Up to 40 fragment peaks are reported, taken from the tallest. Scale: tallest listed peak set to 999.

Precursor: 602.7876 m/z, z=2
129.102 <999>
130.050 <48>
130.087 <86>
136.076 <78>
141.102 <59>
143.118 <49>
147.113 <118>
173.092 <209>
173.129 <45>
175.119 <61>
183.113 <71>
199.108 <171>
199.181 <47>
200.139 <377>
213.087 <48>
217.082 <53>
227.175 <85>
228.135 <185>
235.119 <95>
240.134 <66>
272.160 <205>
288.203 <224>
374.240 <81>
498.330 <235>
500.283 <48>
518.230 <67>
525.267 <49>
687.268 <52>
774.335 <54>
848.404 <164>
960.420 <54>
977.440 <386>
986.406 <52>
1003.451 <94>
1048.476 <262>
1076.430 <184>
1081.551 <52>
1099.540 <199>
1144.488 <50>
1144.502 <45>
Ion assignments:
ion	m/z
y1 +K	147.113
y4 +AGV	374.240
y8	848.404
y9 +E	977.440
y10 +A	1048.476
b2 +[Carbamidomethyl]-VA	228.135
y1-NH3	130.087
y9-NH3	960.420
a1	129.102
a2	200.139
Best match: [Carbamidomethyl]-VAEDETEAGVK (75%)

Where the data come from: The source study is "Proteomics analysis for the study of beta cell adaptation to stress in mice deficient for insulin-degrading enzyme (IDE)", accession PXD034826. Sample source (organism): Mus musculus. Experimental condition: strain: NOD; material: pancreatic islets. Digestion protease: trypsin. MS instrument: timsTOF. Fragments with a clear isotope pattern were recalculated as singly charged ions.